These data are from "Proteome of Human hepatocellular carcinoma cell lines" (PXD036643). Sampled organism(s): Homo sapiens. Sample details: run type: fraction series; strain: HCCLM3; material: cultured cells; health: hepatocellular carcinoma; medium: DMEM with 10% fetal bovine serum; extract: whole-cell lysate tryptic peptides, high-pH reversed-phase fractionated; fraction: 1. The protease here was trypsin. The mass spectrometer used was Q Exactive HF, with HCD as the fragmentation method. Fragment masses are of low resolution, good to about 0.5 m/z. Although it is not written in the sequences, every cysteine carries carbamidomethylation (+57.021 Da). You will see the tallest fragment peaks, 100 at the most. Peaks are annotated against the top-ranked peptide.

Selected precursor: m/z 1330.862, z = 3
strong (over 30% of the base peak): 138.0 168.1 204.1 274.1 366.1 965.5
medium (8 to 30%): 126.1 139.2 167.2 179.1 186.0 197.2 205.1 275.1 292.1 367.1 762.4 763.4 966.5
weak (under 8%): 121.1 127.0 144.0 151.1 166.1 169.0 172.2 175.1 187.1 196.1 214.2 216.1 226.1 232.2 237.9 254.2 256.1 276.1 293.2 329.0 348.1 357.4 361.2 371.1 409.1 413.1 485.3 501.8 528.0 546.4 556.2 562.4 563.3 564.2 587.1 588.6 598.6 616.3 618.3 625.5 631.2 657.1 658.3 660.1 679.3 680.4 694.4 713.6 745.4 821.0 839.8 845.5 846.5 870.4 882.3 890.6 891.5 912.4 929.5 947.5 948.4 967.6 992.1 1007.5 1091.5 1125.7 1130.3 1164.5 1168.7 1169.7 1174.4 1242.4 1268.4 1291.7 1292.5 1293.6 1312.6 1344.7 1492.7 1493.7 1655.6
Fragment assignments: none
Top hit: not identified
Measured neutral mass: 3989.564 Da